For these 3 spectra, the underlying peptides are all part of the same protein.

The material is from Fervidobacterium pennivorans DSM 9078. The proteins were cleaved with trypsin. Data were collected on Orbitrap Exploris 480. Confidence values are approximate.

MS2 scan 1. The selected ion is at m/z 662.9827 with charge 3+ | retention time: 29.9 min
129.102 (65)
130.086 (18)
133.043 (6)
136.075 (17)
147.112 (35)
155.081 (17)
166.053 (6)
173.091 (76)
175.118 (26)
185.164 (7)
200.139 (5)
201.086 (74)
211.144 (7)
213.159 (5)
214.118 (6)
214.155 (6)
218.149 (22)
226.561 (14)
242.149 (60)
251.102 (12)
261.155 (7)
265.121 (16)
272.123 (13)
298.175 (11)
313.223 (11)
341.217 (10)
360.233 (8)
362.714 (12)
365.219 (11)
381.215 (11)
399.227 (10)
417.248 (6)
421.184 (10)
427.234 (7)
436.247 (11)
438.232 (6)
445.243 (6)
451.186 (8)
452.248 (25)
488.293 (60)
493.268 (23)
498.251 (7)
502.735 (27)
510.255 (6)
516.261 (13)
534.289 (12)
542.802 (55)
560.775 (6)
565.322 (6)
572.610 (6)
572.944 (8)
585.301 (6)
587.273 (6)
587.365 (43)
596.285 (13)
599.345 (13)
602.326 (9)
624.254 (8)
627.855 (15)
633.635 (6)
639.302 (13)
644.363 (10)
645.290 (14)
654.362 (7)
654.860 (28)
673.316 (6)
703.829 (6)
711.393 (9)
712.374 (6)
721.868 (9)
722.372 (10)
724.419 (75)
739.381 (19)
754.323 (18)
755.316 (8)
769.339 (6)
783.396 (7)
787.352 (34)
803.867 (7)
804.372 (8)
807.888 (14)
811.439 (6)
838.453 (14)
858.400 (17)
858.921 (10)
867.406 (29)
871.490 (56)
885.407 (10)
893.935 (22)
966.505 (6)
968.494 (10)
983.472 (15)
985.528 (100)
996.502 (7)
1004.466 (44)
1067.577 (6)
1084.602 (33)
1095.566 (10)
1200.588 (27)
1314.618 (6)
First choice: AEATGDKNPVHLDEEYAK
Est. probability: 99%
Peaks accounted for: y1-H2O (129.10), y1-NH3 (130.09), imm Y (136.08), y1 (147.11), a2 (173.09), y2-H2O (200.14), b2 (201.09), y2 (218.15), b3 (272.12), y3 (381.22), y8++ (502.74), y4 (510.26), b11++ (560.78), y15+++ (572.61), y15+++ iso1 (572.94), y5 (639.30), b7 (673.32), y12++ (721.87), y12++ iso1 (722.37), y6 (754.32), b8-H2O (769.34), b8 (787.35), b15++ (803.87), b15++ iso1 (804.37), y14++ (807.89), y15++ (858.40), y7 (867.41), b16++ (885.41), y16++ (893.94), b10 (983.47), y8 (1004.47), y10 (1200.59), y11 (1314.62)

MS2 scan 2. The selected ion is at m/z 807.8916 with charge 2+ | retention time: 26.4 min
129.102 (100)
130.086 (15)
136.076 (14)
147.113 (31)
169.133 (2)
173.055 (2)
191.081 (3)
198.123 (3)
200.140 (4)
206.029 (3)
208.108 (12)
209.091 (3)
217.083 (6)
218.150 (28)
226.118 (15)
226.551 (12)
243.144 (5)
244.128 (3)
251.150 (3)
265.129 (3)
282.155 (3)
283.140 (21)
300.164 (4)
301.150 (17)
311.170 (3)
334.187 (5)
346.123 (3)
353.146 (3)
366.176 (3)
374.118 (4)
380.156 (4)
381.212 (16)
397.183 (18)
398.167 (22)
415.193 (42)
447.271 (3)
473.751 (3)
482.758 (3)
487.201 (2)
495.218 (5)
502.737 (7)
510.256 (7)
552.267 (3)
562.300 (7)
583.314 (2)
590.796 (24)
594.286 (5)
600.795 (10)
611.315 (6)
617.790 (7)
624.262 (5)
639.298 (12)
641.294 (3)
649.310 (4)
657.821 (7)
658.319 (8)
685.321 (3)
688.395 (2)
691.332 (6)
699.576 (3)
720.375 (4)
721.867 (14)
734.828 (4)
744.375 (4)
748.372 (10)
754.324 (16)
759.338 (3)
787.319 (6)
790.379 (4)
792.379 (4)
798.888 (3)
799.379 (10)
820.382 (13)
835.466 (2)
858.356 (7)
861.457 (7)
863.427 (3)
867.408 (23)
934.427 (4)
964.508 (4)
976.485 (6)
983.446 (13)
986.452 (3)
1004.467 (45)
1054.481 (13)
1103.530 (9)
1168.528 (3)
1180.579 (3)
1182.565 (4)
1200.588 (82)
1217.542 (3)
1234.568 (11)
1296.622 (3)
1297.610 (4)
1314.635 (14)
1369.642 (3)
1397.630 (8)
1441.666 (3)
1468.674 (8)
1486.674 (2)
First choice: GDKNPVHLDEEYAK
Est. probability: 99%
Peaks accounted for: y1-H2O (129.10), y1-NH3 (130.09), imm Y (136.08), y1 (147.11), b2 (173.06), y2-H2O (200.14), y2 (218.15), KN internal (243.14), DK internal (244.13), HL internal (251.15), b3-H2O (283.14), b3 (301.15), NPV internal (311.17), PVH internal (334.19), b7-NH3++ (366.18), DEE internal (374.12), y3 (381.21), b4-H2O (397.18), b4-NH3 (398.17), b4 (415.19), PVHL internal (447.27), LDEE internal (487.20), b5-NH3 (495.22), y8++ (502.74), y4 (510.26), y9++ (552.27), PVHLD internal (562.30), b6-NH3 (594.29), y10++ (600.80), b6 (611.32), b11++ (617.79), y5 (639.30), y11-NH3++ (649.31), y11++ (657.82), y11++ iso1 (658.32), a7 (720.38), y12++ (721.87), b7 (748.37), y6 (754.32), precursor-H2O++ (798.89), precursor-NH3++ (799.38), b8 (861.46), y7 (867.41), b9 (976.49), y8-H2O (986.45), y8 (1004.47), y9 (1103.53), y10 (1200.59), b11-NH3 (1217.54), b11 (1234.57), y11-H2O (1296.62), y11-NH3 (1297.61), y11 (1314.64), a12 (1369.64), b12 (1397.63), b13 (1468.67)

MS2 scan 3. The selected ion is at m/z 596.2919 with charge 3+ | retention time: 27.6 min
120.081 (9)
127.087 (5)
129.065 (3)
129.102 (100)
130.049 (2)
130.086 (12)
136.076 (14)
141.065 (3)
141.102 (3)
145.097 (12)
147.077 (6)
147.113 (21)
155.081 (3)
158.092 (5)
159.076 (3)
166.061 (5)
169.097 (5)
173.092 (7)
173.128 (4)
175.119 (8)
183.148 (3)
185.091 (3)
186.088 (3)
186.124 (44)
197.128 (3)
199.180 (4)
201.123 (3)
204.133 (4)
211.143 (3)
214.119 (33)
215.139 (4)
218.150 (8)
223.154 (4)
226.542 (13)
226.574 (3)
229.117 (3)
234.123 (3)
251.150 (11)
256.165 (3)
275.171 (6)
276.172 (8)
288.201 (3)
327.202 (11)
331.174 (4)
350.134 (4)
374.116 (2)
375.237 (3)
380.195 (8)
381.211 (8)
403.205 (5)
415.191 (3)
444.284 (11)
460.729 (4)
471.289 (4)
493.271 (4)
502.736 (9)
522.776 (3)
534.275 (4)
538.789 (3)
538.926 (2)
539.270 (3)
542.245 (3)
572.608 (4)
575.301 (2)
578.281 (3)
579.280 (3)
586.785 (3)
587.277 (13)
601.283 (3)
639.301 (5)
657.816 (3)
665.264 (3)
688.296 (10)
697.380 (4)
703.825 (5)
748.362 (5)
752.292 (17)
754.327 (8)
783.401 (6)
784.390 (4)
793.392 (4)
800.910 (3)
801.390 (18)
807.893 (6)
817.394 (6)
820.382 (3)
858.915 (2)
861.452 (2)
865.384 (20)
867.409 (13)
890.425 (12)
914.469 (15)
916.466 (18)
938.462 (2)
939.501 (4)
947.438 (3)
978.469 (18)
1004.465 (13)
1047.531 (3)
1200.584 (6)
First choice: ATGDKNPVHLDEEYAK
Est. probability: 99%
Peaks accounted for: y1-H2O (129.10), y1-NH3 (130.09), imm Y (136.08), a2 (145.10), y1 (147.11), b2-H2O (155.08), b2 (173.09), y2-NH3 (201.12), y2 (218.15), DEE internal (374.12), y3 (381.21), GDKN internal (415.19), b9++ (460.73), y8++ (502.74), y14+++ (538.93), y15+++ (572.61), b6 (587.28), y5 (639.30), y11++ (657.82), b13++ (703.83), y6 (754.33), b8 (783.40), y14++ (807.89), y7 (867.41), y8 (1004.47), y10 (1200.58)

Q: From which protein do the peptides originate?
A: Acyl dehydratase (Ferpe_0542, H9UAY7).

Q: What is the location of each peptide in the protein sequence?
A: AEATGDKNPVHLDEEYAK (27-44), ATGDKNPVHLDEEYAK (29-44), GDKNPVHLDEEYAK (31-44).

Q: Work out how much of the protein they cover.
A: Covered residues: 18/133 (14%).